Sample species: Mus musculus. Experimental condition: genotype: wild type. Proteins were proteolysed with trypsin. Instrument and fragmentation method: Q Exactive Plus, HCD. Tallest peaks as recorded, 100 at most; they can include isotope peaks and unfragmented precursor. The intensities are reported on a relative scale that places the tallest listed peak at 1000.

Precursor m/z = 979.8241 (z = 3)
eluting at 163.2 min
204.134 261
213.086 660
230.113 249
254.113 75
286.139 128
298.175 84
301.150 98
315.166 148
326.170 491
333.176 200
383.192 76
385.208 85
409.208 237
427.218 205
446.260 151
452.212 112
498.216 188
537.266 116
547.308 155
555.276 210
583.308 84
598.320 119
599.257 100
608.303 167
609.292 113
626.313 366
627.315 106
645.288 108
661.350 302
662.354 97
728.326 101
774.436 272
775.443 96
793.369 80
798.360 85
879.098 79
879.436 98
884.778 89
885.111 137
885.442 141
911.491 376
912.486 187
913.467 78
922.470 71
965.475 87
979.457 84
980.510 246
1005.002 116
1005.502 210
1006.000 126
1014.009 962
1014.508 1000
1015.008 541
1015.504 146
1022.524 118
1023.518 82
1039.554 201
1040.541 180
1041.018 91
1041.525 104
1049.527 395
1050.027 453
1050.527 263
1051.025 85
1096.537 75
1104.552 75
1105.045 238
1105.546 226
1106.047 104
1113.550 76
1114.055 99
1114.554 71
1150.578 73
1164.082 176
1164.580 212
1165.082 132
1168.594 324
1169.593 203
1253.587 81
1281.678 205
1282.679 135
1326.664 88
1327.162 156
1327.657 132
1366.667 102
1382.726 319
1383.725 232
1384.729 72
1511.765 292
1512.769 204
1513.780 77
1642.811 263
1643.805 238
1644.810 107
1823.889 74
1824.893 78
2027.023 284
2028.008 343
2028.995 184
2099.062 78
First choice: GDIPDLTQAPSSLMETLEQHLNTLEGK - 0.99
Modifications: none
Calculated mass: 2936.4437 Da
Error: +2.3 ppm
Share of listed intensity explained: 81%
Bond coverage: 22 of 26
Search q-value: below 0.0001
Source protein: Clathrin coat assembly protein AP180 (Snap91, Q61548)
Protein positions: 262-288
Organism: Mus musculus
Precursor neutral mass: 2936.450 Da
Stretches of unproven order: G1-D2, S11-L13, G26-K27
Fragment ions:
* 204.134 = y2
* 213.086 = int PD
* 230.113 = int TQ
* 286.139 = b3
* 301.150 = int TQA
* 315.166 = y3-H2O
* 326.170 = int DIP
* 333.176 = y3
* 383.192 = b4
* 385.208 = int PSSL
* 427.218 = int PDLT
* 446.260 = y4
* 498.216 = b5
* 547.308 = y5
* 555.276 = int PDLTQ
* 626.313 = int PDLTQA
* 627.315 = int PDLTQA isotope
* 645.288 = int PSSLME
* 661.350 = y6
* 662.354 = y6 isotope
* 774.436 = y7
* 775.443 = y7 isotope
* 884.778 = y24+++
* 885.111 = y24+++ isotope
* 885.442 = y24+++ 2nd isotope
* 911.491 = y8
* 922.470 = y25+++
* 965.475 = y17++
* 1005.002 = y18-H2O++
* 1005.502 = y18-NH3++
* 1006.000 = y18-NH3++ isotope
* 1014.009 = y18++
* 1014.508 = y18++ isotope
* 1015.008 = y18++ 2nd isotope
* 1015.504 = y18++ 3rd isotope
* 1022.524 = y9-NH3
* 1039.554 = y9
* 1041.018 = y19-NH3++
* 1041.525 = y19-NH3++ isotope
* 1049.527 = y19++
* 1050.027 = y19++ isotope
* 1050.527 = y19++ 2nd isotope
* 1051.025 = y19++ 3rd isotope
* 1104.552 = y20-H2O++
* 1105.045 = y20-NH3++
* 1105.546 = y20-NH3++ isotope
* 1106.047 = y20-NH3++ 2nd isotope
* 1113.550 = y20++
* 1114.055 = y20++ isotope
* 1114.554 = y20++ 2nd isotope
* 1150.578 = y10-H2O
* 1164.082 = y21++
* 1164.580 = y21++ isotope
* 1165.082 = y21++ 2nd isotope
* 1168.594 = y10
* 1169.593 = y10 isotope
* 1281.678 = y11
* 1282.679 = y11 isotope
* 1326.664 = y24++
* 1327.162 = y24++ isotope
* 1327.657 = y24++ 2nd isotope
* 1382.726 = y12
* 1383.725 = y12 isotope
* 1384.729 = y12 2nd isotope
* 1511.765 = y13
* 1512.769 = y13 isotope
* 1513.780 = y13 2nd isotope
* 1642.811 = y14
* 1643.805 = y14 isotope
* 1644.810 = y14 2nd isotope
* 2027.023 = y18